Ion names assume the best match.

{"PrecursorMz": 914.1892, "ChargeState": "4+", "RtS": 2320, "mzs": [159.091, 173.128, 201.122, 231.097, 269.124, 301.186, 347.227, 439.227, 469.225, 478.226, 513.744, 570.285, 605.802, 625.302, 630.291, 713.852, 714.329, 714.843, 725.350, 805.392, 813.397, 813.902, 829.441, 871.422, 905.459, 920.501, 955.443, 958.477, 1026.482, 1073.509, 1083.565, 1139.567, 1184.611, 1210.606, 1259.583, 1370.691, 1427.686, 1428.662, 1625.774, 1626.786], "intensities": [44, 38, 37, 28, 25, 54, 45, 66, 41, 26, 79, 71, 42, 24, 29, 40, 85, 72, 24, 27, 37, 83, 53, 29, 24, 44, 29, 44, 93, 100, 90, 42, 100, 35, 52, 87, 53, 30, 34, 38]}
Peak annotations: {"y3+ +GPK": 301.186, "y8+": 829.441, "y9+ +E": 958.477, "y10+ +D": 1073.509, "y11+ +W": 1259.583, "y11++": 630.291, "y13+ +PA": 1427.686, "y15+ +PT": 1625.774, "y15++": 813.397, "b7+": 725.350, "b9+ +TE": 955.443, "b10+ +A": 1026.482, "b11+ +L": 1139.567, "b12+ +A": 1210.606, "W immonium": 159.091, "y15++ isotope": 813.902, "y15+ isotope": 1626.786}
Interpretation: TPQAAQQTEALASTGSQAQSAPTPAWDEDTAQIGPK selected as M+1
Chance of being right: 0.90
Formula: C154H242N44O59; Intensity explained: 42%; Protein: Zinc finger protein 692 (ZNF692, Q9BU19); Location: 282-317; Protein's organism: Homo sapiens; Precursor neutral mass: 3652.728 Da (M+1 peak); Stretches of unproven order: T1-Q7, T8-E9, S13-A21, P22-T23, P24-A25, D29-I33, G34-K36

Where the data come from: In terms of species, the sample is from Homo sapiens. Proteolysis was carried out with trypsin. Fragmentation: HCD.